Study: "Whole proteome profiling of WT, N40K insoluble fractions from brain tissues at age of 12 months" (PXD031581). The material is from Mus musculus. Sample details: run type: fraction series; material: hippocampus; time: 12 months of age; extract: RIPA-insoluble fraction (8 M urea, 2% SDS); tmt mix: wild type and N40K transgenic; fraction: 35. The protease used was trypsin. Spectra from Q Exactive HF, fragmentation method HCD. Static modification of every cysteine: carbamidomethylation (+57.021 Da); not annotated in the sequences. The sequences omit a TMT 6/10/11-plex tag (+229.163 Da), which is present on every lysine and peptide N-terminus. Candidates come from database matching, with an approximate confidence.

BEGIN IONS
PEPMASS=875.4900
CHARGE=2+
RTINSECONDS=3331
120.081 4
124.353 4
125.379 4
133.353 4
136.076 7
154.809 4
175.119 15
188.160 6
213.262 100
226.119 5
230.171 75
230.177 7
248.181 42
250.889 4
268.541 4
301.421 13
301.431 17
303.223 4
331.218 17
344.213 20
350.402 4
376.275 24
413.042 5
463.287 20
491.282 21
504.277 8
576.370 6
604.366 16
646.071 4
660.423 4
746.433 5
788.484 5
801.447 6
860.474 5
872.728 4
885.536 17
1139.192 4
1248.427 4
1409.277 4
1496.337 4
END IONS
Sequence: NFLM(+15.99)NPQNGLK (99%)
Molecular formula: C72[13C]8H130N18[15N]2O21S
Mass error: +0.3 ppm
Intensity explained: 41%
Bond coverage: 7 of 10
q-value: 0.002
Source protein: Ubiquitin-like domain-containing CTD phosphatase 1 (Ublcp1, Q8BGR9)
Position in protein: 257-267
Peak identities: 120.081 [immonium F] | 230.171 [whole tag] | 344.213 [b1] | 376.275 [y1] | 463.287 [a2] | 491.282 [b2] | 576.370 [a3] | 604.366 [b3] | 660.423 [y4] | 788.484 [y5] | 801.447 [b5-CH4SO] | 885.536 [y6]